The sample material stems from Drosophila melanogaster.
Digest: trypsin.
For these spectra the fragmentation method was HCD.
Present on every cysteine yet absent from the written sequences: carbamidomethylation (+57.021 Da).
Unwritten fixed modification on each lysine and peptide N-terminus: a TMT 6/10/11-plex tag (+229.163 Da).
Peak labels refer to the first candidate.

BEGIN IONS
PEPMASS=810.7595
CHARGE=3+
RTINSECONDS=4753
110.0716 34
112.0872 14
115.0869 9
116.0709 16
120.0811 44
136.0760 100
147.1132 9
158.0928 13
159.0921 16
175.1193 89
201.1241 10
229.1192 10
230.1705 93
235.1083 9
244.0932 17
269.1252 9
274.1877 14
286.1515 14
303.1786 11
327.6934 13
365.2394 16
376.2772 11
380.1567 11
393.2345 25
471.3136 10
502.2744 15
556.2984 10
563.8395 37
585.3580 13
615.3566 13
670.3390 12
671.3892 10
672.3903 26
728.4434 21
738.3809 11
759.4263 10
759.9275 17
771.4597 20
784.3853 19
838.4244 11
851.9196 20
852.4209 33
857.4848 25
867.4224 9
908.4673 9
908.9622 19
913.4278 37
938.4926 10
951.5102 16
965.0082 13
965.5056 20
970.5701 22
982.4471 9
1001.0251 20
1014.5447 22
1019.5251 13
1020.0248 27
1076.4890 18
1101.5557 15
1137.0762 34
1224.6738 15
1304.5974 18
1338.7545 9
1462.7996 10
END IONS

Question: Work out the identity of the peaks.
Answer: [(136.0760, "imm Y"), (230.1705, "tag ion"), (175.1193, "y1"), (563.8395, "y9^2+"), (913.4278, "b6"), (852.4209, "b12^2+ isotope"), (1020.0248, "y17^2+ isotope"), (393.2345, "b1"), (857.4848, "y7"), (970.5701, "y8"), (728.4434, "y6"), (851.9196, "b12^2+"), (965.5056, "b14^2+ isotope"), (784.3853, "b5"), (908.9622, "b13^2+ isotope"), (1304.5974, "b9"), (1076.4890, "b7"), (759.9275, "y12^2+ isotope"), (244.0932, "NE internal"), (365.2394, "a1"), (502.2744, "y4"), (1224.6738, "y10-NH3"), (112.0872, "imm R-NH3"), (286.1515, "y2-NH3"), (158.0928, "y1-NH3"), (615.3566, "y5"), (1019.5251, "y17^2+"), (965.0082, "b14^2+"), (670.3390, "b4"), (303.1786, "y2"), (759.4263, "y12^2+"), (556.2984, "b2"), (229.1192, "ID internal"), (201.1241, "ID-CO internal"), (908.4673, "b13^2+")]

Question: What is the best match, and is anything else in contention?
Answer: YYGGNEYIDRIELLAQQR
Confidence: 99%
Other contenders: -

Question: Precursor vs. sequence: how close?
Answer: We calculate m/z 810.7587, so the error is +1.0 ppm.

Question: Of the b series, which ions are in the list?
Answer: b1, b2, b4, b5, b6, b7, b9, b12, b13 and b14.